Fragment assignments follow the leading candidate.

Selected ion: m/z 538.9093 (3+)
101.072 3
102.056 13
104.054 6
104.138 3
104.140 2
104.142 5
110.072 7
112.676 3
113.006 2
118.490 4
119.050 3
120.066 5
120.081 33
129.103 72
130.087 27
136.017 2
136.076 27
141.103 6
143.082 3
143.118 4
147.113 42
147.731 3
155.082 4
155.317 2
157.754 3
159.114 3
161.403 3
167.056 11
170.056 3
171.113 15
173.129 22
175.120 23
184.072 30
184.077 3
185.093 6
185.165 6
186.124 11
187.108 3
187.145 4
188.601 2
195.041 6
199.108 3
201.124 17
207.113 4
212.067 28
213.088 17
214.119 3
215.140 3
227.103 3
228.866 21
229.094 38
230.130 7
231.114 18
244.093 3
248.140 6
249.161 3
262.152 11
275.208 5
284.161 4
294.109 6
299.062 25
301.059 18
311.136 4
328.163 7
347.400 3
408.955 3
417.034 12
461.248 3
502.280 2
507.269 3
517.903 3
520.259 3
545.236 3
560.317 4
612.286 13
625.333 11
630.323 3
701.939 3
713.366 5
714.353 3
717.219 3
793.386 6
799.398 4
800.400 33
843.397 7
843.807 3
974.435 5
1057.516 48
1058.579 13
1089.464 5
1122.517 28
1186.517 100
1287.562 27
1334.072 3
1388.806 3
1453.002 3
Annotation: 102.056: E immonium; 104.054: M immonium; 129.103: y1-H2O; 130.087: y1-NH3; 136.076: Y immonium; 147.113: y1; 212.067: b2-NH3; 229.094: b2; 275.208: y2; 311.136: b3-NH3; 328.163: b3; 545.236: y8++; 714.353: y5; 843.397: y6; 974.435: y7; 1089.464: y8; 1122.517: y9-CH4SO; 1186.517: y9; 1287.562: y10
Possible peptides:
1. NNVTPDMEEM(ox)YKK (firm, 99%)
Chemical formula: C67H107N17O25S2; Theoretical neutral mass: 1613.7065 Da; Matched intensity: 43%; Cleavages seen: 9 of 12; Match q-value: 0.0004; Protein: Large ribosomal subunit protein uL18 (Rpl5, Q3TKR5); Species: Mus musculus; Measured neutral mass: 1613.706 Da; Stretches of unproven order: E9-Y11

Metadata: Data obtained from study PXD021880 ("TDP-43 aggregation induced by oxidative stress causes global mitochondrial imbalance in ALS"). The sample is from Mus musculus. Digestion was done with trypsin. Source instrument: Q Exactive HF. Note that fragments of known charge are reported as if singly charged.